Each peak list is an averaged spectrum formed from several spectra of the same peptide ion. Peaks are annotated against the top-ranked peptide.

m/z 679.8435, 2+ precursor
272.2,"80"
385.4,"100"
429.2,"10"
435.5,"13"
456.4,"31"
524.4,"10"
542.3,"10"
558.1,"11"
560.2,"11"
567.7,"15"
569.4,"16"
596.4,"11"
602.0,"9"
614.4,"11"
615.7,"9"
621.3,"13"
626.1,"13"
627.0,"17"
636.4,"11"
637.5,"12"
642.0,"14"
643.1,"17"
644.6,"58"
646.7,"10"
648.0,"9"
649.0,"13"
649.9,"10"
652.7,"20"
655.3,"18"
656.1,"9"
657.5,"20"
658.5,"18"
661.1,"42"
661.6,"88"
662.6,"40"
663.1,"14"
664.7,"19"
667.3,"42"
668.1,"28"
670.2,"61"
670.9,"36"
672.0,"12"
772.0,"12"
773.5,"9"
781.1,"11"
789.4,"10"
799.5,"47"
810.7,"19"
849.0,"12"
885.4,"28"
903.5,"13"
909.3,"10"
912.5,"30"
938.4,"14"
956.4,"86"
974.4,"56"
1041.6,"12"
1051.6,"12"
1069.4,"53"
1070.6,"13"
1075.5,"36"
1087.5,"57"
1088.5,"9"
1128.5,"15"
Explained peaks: y2 +PR = 272.2, y3 +L = 385.4, y4 +A = 456.4, y5 +L = 569.4, y7 +DD = 799.5, y8 +L = 912.5, y9 +E = 1041.6, y10 +S = 1128.5, b5 = 560.2, b8 +DDL = 903.5, b9 +A = 974.4, b10 +L = 1087.5, b4-H2O = 429.2, b5-H2O = 542.3, b8-H2O = 885.4, b9-H2O = 956.4, precursor-H2O++ = 670.9, b10 isotope = 1088.5
Peptide candidates: {"ETSELDDLALPR": "99%"}
Chemical formula: C57H95N15O23; Matched intensity: 41%; Bonds covered: 8 of 11; Protein: DNA polymerase epsilon subunit D (dpb4, P87174); Position in protein: 8-19; Organism: Schizosaccharomyces pombe; Stretches of unproven order: E1-T2, P11-R12

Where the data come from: In terms of species, the sample is from Schizosaccharomyces pombe. Fragmented by CID. Expect fragment mass errors of up to 0.5 m/z.